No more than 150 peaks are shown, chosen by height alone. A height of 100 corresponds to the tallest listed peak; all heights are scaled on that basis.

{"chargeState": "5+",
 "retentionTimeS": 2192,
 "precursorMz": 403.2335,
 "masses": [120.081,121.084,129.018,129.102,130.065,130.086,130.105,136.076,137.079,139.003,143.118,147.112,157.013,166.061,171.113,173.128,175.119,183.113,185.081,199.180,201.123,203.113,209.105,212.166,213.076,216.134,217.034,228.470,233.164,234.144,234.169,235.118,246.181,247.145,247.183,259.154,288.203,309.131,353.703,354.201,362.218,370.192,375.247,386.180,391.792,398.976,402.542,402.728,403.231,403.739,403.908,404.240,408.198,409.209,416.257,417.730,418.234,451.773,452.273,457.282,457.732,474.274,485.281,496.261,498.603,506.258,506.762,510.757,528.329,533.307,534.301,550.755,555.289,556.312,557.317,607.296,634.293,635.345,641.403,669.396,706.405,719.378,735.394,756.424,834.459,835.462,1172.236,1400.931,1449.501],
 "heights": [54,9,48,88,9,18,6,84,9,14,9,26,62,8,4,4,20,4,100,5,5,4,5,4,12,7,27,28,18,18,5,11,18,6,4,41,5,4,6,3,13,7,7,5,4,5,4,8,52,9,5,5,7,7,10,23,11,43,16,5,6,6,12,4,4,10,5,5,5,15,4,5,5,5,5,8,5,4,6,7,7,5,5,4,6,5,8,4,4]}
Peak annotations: 129.102 y1-H2O; 130.086 y1-NH3; 130.105 y1-H2O 13C; 136.076 imm(Y); 137.079 imm(Y) 13C; 147.112 y1; 216.134 y2-H2O; 234.144 y2; 309.131 int GGGH; 353.703 b8^2; 354.201 b8^2 13C; 403.231 parent^5; 416.257 y7^2; 417.730 b9^2; 418.234 b9^2 13C; 451.773 y8^2; 452.273 y8^2 13C; 474.274 b10^2; 485.281 int IRQS; 533.307 y9^2; 706.405 b8; 834.459 b9; 835.462 b9 13C
Sequences that fit: {"VKGGGHVAQIYAIRQSISK": 0.90}
Molecular formula: C89H150N28O25
Theoretical neutral mass: 2011.1327 Da
Precursor error: -0.8 ppm
Matched intensity: 39%
Bonds covered: 7 of 18
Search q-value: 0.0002
Protein: Small ribosomal subunit protein uS9 (RPS16, P62249)
Species: Homo sapiens
Observed mass: 2011.131 Da
Order not shown by the fragments: V1-A8, I13-I17

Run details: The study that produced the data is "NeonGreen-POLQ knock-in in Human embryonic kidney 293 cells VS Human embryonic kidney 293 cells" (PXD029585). Sample species: Homo sapiens. Sample details: strain: HEK-293T; material: nuclear extract; extract: mNeonGreen-Trap immunoprecipitation. Peptides were generated by digestion with trypsin. MS2 spectra: HCD, acquired on Orbitrap Exploris 480.